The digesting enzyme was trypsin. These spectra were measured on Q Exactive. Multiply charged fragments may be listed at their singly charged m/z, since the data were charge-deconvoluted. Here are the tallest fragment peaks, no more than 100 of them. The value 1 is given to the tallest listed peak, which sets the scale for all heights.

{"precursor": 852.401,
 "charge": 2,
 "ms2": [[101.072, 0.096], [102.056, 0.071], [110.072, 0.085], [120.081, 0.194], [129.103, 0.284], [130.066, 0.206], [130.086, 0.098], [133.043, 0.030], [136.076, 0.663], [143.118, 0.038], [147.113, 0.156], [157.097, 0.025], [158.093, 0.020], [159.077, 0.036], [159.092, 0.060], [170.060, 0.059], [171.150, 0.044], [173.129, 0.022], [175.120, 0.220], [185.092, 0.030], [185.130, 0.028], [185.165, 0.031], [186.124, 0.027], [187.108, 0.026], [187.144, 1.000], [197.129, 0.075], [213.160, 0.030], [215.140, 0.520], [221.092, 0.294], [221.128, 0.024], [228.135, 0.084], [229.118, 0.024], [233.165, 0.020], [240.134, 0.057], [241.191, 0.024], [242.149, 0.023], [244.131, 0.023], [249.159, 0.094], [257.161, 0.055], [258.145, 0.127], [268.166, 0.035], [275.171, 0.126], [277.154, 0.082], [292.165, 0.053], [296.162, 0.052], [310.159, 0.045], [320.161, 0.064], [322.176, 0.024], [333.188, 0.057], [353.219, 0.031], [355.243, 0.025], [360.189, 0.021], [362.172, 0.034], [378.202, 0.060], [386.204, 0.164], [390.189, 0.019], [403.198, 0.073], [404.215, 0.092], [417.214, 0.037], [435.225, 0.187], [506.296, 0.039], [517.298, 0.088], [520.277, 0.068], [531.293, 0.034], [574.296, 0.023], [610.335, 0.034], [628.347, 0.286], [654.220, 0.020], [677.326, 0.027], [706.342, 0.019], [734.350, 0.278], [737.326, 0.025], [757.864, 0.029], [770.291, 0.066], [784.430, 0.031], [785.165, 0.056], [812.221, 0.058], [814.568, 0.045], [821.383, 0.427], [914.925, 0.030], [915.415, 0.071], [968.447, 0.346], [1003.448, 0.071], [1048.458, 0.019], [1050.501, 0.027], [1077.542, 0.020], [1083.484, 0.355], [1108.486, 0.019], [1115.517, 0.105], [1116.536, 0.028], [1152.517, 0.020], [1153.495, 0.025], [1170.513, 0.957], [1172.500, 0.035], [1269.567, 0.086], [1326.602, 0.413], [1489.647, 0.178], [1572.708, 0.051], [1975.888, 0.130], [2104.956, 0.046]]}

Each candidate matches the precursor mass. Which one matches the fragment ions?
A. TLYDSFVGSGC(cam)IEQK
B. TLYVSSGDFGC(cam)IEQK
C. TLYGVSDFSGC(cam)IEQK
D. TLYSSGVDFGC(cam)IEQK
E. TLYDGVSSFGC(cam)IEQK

Best fit: C

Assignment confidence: 99%
Marked peaks: y1+ 147.113 | y2+ 275.171 | y3+ 404.215 | y4+ 517.298 | y5+ 677.326 | y6+ 734.350 | y7+ 821.383 | y8+ 968.447 | y9+ 1083.484 | y10+ 1170.513 | y11+ 1269.567 | y12+ 1326.602 | y13+ 1489.647 | b2+ 215.140 | b3+ 378.202 | b4+ 435.225 | y1-H2O+ 129.103 | y1-NH3+ 130.086 | y2-H2O+ 257.161 | y2-NH3+ 258.145 | y3-H2O+ 386.204 | y10-NH3+ 1153.495 | b2-H2O+ 197.129 | b3-H2O+ 360.189 | b4-H2O+ 417.214 | a2+ 187.144 | int. GV 157.097 | int. VS 187.108 | int. YG 221.092 | int. GVS 244.131 | int. LY-CO 249.159 | int. LY 277.154 | int. YGV 320.161 | imm. Q 101.072 | imm. E 102.056 | imm. F 120.081 | imm. C(cam) 133.043 | imm. Y 136.076